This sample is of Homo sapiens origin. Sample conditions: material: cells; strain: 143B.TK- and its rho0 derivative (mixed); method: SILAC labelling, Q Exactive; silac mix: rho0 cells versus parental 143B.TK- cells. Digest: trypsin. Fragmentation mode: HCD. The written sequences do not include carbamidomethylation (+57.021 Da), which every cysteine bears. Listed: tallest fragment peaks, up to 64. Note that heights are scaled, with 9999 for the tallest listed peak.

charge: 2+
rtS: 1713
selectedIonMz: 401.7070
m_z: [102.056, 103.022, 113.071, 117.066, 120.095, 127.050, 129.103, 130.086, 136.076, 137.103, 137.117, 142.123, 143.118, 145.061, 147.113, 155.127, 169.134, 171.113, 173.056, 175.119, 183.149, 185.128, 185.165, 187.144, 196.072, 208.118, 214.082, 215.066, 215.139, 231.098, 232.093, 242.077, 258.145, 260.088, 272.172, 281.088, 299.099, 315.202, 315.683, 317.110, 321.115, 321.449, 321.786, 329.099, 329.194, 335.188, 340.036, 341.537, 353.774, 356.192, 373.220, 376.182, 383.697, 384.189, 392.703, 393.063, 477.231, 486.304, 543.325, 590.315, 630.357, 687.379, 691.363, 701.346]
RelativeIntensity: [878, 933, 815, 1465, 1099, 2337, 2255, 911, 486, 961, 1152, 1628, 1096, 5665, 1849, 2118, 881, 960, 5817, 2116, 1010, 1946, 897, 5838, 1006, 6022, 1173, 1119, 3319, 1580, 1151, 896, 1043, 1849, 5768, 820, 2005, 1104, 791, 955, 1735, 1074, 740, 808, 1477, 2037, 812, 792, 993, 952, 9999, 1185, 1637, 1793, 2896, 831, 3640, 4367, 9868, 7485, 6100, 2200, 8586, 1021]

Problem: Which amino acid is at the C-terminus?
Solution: Arginine [R].

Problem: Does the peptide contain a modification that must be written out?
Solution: Yes, report deamidation on N1.

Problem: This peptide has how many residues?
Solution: Length: 8 residues.

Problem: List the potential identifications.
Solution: N(deam)GSGLTPR - high

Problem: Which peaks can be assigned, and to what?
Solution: GL-CO internal at 143.118, a2+ at 145.061, GL internal at 171.113, b2+ at 173.056, y1+ at 175.119, LT-CO internal at 187.144, LT internal at 215.139, a3+ at 232.093, b3-H2O+ at 242.077, SGL internal at 258.145, b3+ at 260.088, y2+ at 272.172, b4-H2O+ at 299.099, y6++ at 315.683, b4+ at 317.110, y7-H2O++ at 335.188, y3-NH3+ at 356.192, y3+ at 373.220, precursor-H2O++ at 392.703, y4+ at 486.304, y5+ at 543.325, y6+ at 630.357, y7+ at 687.379

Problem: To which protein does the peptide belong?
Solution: Retinoblastoma-like protein 1 (RBL1, P28749), residues 992 to 999.

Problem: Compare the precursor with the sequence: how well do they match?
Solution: Calculated m/z: 401.7063; error: +1.7 ppm.

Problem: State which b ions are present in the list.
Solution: b2, b3 and b4.